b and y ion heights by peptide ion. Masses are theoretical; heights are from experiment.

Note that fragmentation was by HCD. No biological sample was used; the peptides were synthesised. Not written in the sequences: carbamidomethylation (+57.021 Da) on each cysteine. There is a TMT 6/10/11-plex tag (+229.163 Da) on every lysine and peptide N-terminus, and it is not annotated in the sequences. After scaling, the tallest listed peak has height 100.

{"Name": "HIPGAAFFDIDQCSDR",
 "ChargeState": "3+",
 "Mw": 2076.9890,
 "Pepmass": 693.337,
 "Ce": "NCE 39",
 "m_z": [175.119, 240.660, 289.187, 290.146, 317.697, 353.216, 367.229, 377.178, 388.734, 462.269, 480.313, 537.209, 593.316, 634.387, 665.267, 705.424, 776.462, 780.294, 893.378, 923.530, 1008.405, 1155.474, 1185.625, 1302.542, 1373.579],
 "ab": [29, 2, 3, 4, 51, 71, 61, 7, 45, 3, 100, 11, 3, 8, 31, 21, 28, 27, 17, 6, 20, 14, 2, 4, 1],
 "ann": ["y1", "b2++", "b3++", "y2", "b4++", "b5++", "b1", "y3", "b6++", "b7++", "b2", "y4", "b9++", "b4", "y5", "b5", "b6", "y6", "y7", "b7", "y8", "y9", "b9", "y10", "y11"]}

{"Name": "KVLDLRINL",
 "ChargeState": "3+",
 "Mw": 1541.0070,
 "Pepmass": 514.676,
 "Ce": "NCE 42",
 "m_z": [132.102, 246.145, 294.218, 343.752, 400.294, 457.807, 514.349, 515.330, 587.428, 592.400, 628.414, 743.441, 856.525, 914.608, 955.594],
 "ab": [2, 5, 12, 10, 12, 100, 18, 40, 1, 1, 57, 5, 4, 1, 4],
 "ann": ["y1", "y2", "b1++", "b2++", "b3++", "b4++", "b5++", "y4", "b1", "b6++", "y5", "y6", "y7", "b4", "y8"]}

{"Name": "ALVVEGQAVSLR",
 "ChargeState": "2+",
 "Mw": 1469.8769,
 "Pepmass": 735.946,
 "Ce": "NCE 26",
 "m_z": [175.119, 288.203, 301.207, 375.235, 414.291, 513.360, 545.341, 612.428, 730.421, 741.471, 798.492, 859.463, 926.551, 958.532, 997.588, 1057.600, 1096.656, 1170.684, 1183.688, 1296.772],
 "ab": [49, 8, 88, 12, 88, 100, 7, 59, 84, 68, 12, 48, 22, 83, 33, 77, 37, 60, 11, 6],
 "ann": ["y1", "y2", "b1", "y3", "b2", "b3", "y5", "b4", "y7", "b5", "b6", "y8", "b7", "y9", "b8", "y10", "b9", "y11", "b10", "b11"]}

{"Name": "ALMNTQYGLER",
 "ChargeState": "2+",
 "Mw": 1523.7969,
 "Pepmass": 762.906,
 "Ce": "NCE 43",
 "m_z": [175.119, 301.207, 304.162, 414.291, 417.246, 474.267, 545.332, 637.330, 659.375, 760.422, 765.389, 866.437, 888.481, 980.480, 1051.544, 1108.566, 1111.520, 1224.604],
 "ab": [100, 34, 3, 30, 4, 6, 18, 5, 17, 9, 2, 4, 8, 4, 3, 5, 5, 6],
 "ann": ["y1", "b1", "y2", "b2", "y3", "y4", "b3", "y5", "b4", "b5", "y6", "y7", "b6", "y8", "b7", "b8", "y9", "y10"]}

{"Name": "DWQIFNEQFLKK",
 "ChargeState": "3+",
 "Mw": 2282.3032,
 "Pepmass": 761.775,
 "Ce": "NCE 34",
 "m_z": [345.197, 376.276, 423.812, 497.347, 531.276, 561.376, 625.897, 659.335, 682.919, 733.534, 756.453, 772.419, 812.995, 846.618, 877.024, 919.488, 954.525, 970.064],
 "ab": [50, 58, 8, 17, 17, 33, 8, 33, 17, 17, 100, 25, 17, 8, 8, 8, 8, 17],
 "ann": ["b1", "y1", "y3++", "y4++", "b2", "y5++", "y6++", "b3", "y7++", "y2", "y8++", "b4", "y9++", "y3", "y10++", "b5", "b11++", "y11++"]}

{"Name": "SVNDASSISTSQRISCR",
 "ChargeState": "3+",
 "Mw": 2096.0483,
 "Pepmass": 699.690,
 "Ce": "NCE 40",
 "m_z": [175.119, 268.136, 317.202, 335.150, 410.216, 416.271, 422.182, 453.732, 504.256, 530.314, 535.266, 547.772, 604.314, 645.341, 647.830, 691.346, 716.378, 726.865, 781.902, 784.378, 803.410, 838.444, 841.400, 890.442, 890.934, 961.976, 1003.526, 1191.605, 1278.637],
 "ab": [79, 5, 29, 34, 6, 17, 21, 4, 4, 18, 21, 6, 4, 100, 4, 10, 28, 73, 6, 10, 29, 4, 12, 49, 11, 21, 7, 7, 10],
 "ann": ["y1", "y4++", "b1", "y2", "y6++", "b2", "y3", "y7++", "y8++", "b3", "y4", "y9++", "y10++", "b4", "y11++", "y12++", "b5", "y13++", "b13++", "y14++", "b6", "b14++", "y15++", "b7", "y16++", "b16++", "b8", "b10", "b11"]}

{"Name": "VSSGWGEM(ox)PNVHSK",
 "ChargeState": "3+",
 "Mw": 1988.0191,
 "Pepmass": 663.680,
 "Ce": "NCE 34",
 "m_z": [300.687, 329.239, 350.221, 376.276, 407.243, 416.271, 455.769, 463.308, 503.303, 529.287, 560.324, 600.367, 622.319, 699.435, 746.403, 803.425, 813.478, 830.901, 910.531, 932.468, 1079.503, 1290.599, 1389.667],
 "ab": [46, 16, 13, 41, 6, 6, 60, 100, 6, 10, 20, 98, 2, 18, 31, 22, 8, 2, 27, 51, 19, 2, 2],
 "ann": ["y3++", "b1", "y4++", "y1", "y5++", "b2", "y6++", "y2", "b3", "y7++", "b4", "y3", "y9++", "y4", "b5", "b6", "y5", "y13++", "y6", "b7", "b8", "b10", "b11"]}

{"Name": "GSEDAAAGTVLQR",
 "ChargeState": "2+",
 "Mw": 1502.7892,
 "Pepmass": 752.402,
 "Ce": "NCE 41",
 "m_z": [175.119, 287.192, 303.178, 374.224, 416.262, 503.266, 515.330, 616.378, 618.293, 673.399, 689.330, 744.436, 760.367, 815.473, 831.405, 886.510, 888.426, 989.474, 1001.537, 1088.542, 1130.580, 1201.626, 1217.612],
 "ab": [93, 17, 12, 14, 11, 19, 9, 5, 100, 13, 58, 12, 67, 12, 29, 74, 35, 34, 12, 10, 5, 4, 4],
 "ann": ["y1", "b1", "y2", "b2", "y3", "b3", "y4", "y5", "b4", "y6", "b5", "y7", "b6", "y8", "b7", "y9", "b8", "b9", "y10", "b10", "y11", "b11", "y12"]}

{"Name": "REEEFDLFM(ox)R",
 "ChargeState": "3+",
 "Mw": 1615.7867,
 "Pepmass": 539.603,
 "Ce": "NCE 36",
 "m_z": [175.119, 193.639, 258.161, 322.154, 322.682, 387.203, 460.737, 469.223, 574.793, 582.307, 644.357, 648.327, 697.334, 721.845, 773.399, 844.402, 920.468, 1035.495, 1148.578, 1295.647],
 "ab": [48, 13, 26, 1, 40, 46, 16, 12, 100, 18, 3, 56, 9, 3, 4, 5, 1, 21, 13, 1],
 "ann": ["y1", "b1++", "b2++", "y2", "b3++", "b4++", "b5++", "y3", "b7++", "y4", "b3", "b8++", "y5", "b9++", "b4", "y6", "b5", "b6", "b7", "b8"]}